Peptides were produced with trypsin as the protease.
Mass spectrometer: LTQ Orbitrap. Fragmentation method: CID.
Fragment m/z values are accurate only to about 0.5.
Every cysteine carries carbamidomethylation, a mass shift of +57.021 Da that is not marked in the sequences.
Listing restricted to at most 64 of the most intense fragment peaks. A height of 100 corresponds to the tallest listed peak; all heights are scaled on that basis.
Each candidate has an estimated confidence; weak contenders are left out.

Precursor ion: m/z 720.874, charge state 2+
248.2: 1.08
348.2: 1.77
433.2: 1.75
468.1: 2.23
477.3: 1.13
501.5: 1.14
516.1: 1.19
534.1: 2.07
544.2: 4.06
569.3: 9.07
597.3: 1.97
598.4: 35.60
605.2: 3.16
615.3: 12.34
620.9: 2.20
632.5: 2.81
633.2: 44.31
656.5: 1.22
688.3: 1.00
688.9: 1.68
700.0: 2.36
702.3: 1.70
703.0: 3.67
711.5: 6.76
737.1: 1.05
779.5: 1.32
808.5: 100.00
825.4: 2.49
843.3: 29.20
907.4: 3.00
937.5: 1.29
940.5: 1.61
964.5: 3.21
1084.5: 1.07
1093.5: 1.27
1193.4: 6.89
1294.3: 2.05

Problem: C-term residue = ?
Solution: Residue: lysine (K).

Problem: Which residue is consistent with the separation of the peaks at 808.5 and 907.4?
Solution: The distance between the peaks is 98.9, which fits the residue mass of valine (V), 99.1.

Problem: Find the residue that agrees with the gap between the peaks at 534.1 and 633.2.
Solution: Subtraction gives 99.1, which matches the residue mass of valine (V) (99.1).

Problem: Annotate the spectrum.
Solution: 248.2 y(2) +TK, 598.4 y(6), 711.5 y(7) +L, 808.5 y(8) +P, 907.4 y(9) +V, 964.5 y(10) +G, 620.9 y(12)++ +M[Oxidation]E, 534.1 b(5), 633.2 b(6) +V, 843.3 b(8) +PL, 940.5 b(9) +P, 1193.4 b(12) +PGV, 1294.3 b(13) +T, 615.3 b(6)-H2O, 825.4 b(8)-H2O, 605.2 a(6)

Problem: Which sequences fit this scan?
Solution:
- AEM[Oxidation]EGVPLPPGVTK: high, 99%

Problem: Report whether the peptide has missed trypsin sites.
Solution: None were missed.